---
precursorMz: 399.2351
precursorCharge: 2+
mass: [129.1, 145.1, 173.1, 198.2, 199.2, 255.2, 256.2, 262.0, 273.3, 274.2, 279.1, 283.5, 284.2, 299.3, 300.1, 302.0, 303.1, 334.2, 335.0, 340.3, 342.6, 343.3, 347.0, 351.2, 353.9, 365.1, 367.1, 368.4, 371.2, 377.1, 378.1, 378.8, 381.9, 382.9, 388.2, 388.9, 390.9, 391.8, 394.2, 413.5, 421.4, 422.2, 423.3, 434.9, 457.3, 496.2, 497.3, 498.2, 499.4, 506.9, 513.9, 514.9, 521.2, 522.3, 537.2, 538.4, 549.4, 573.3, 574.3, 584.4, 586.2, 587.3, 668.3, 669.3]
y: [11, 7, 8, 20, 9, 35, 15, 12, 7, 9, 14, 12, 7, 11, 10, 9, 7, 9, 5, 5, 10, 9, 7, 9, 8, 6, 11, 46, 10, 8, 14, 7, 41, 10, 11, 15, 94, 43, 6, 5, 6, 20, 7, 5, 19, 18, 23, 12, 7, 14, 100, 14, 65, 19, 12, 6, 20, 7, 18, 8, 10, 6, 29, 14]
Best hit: LGKQSHK
Match probability: 80%
Precursor neutral mass: 796.456 Da
Peaks accounted for:
y1-H2O: 129.1
y2: 284.2
b3: 299.3
y3: 371.2
b5-H2O: 496.2
b5-NH3: 497.3

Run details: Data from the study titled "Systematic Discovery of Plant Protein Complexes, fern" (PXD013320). Sample: Ceratopteris richardii. Conditions of this sample: run type: fraction series; material: frond extract; extract: native extract, size exclusion chromatography. Cleaved with trypsin. What were the spectra measured on? Orbitrap Fusion. Fragment m/z values are accurate only to about 0.5.